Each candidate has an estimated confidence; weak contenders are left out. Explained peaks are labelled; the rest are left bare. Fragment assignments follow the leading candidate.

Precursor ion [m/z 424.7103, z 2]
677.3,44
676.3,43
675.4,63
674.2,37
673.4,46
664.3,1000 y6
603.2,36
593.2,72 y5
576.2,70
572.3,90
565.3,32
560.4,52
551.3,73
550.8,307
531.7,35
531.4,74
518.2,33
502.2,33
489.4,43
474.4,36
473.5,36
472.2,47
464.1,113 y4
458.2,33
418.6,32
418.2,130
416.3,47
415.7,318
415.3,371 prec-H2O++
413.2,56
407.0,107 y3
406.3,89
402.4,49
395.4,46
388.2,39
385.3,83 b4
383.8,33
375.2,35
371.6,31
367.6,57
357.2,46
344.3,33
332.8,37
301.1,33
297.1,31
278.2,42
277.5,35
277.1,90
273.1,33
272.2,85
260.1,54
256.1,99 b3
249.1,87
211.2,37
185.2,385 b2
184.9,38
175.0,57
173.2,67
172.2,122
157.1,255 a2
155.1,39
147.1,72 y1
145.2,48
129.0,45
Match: ALAEGEMK
Match confidence: 99%
Runners-up: none found
PTMs: none; Calculated mass: 847.4110 Da; Bonds covered: 5 of 7; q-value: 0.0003; Protein match: Distal membrane arm assembly complex 2-like protein (AB1Y20_000306, A0AB34K5Y9); Protein positions: 192-199; Neutral mass: 847.406 Da

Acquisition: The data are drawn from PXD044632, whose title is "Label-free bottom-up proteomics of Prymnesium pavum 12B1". Organism of origin: Prymnesium parvum. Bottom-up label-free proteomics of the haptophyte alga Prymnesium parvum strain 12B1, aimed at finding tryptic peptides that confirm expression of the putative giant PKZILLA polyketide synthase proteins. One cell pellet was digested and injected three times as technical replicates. Recorded for this sample: strain: 12B1; material: lyophilized cell pellet; extract: tryptic peptides (urea/SDS lysate). The digest was prepared with trypsin. The mass spectrometer used was Orbitrap Fusion, with CID as the fragmentation method. The fragment scans are low resolution (about ±0.5 m/z).